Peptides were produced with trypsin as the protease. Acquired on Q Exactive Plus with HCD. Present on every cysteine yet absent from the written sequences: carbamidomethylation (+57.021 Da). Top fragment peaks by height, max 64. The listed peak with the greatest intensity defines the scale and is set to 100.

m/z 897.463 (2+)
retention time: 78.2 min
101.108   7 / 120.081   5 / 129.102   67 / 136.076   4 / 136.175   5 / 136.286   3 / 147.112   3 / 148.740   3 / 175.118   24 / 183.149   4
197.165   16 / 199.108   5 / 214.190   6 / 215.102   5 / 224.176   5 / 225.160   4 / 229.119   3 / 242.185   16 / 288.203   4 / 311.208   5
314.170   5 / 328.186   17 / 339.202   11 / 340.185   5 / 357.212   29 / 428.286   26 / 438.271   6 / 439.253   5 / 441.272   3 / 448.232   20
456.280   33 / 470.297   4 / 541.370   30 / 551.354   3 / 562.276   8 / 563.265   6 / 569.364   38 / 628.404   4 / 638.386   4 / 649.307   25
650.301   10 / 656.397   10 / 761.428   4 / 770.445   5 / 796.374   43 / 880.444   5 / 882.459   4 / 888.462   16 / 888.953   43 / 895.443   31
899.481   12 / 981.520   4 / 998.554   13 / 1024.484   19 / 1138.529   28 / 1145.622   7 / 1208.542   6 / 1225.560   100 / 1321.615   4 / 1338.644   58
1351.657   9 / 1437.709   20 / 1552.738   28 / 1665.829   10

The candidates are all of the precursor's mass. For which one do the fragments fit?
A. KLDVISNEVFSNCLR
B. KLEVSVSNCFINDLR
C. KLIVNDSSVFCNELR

Candidate A: KLDVISNEVFSNCLR.

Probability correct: 99%
Peak identities:
a1 101.108
imm(F) 120.081
y1 175.118
a2 214.190
DV internal 215.102
b2-H2O 224.176
b2-NH3 225.160
LD internal 229.119
b2 242.185
y2 288.203
LDV internal 328.186
b3-H2O 339.202
b3-NH3 340.185
b3 357.212
a4 428.286
b4-H2O 438.271
b4-NH3 439.253
LDVI internal 441.272
y3 448.232
b4 456.280
a5 541.370
b5-H2O 551.354
y4 562.276
b5 569.364
a6 628.404
b6-H2O 638.386
y5 649.307
b6 656.397
b7 770.445
y6 796.374
b8-NH3 882.459
parent-H2O++ 888.462
parent-NH3++ 888.953
y7 895.443
b8 899.481
b9-NH3 981.520
b9 998.554
y8 1024.484
y9 1138.529
b10 1145.622
y10-NH3 1208.542
y10 1225.560
y11-NH3 1321.615
y11 1338.644
y12 1437.709
y13 1552.738
y14 1665.829